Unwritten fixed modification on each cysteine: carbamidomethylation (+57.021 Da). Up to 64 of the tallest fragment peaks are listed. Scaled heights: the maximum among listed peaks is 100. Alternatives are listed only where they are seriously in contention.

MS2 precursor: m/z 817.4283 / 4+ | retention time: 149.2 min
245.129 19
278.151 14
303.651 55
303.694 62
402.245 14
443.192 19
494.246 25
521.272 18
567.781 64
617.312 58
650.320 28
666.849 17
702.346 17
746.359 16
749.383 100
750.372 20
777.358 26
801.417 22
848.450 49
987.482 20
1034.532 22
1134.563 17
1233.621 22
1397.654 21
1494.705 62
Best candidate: IVPAQVHEDPLFVVVEPFSEWVVETAAMK (confidence 90%)
Modified residues: none; Calculated mass: 3265.6733 Da; Precursor mass error: +3.3 ppm; Intensity explained: 39%; Taxon: Streptococcus mutans; Order taken from the database: I1-E16, F18-E20, T25-A27, M28-K29
Identified fragments: 278.151 = y2; 521.272 = y5; 650.320 = y6; 749.383 = y7; 848.450 = y8; 1034.532 = y9; 1397.654 = y12; 1494.705 = y13

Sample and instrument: In terms of species, the sample is from Streptococcus mutans serotype C. Experimental condition: material: cytoplasmic membrane; medium: Terleckyj defined medium; genotype: wild type. The protease used was trypsin. The mass spectrometer used for acquisition was Q Exactive HF.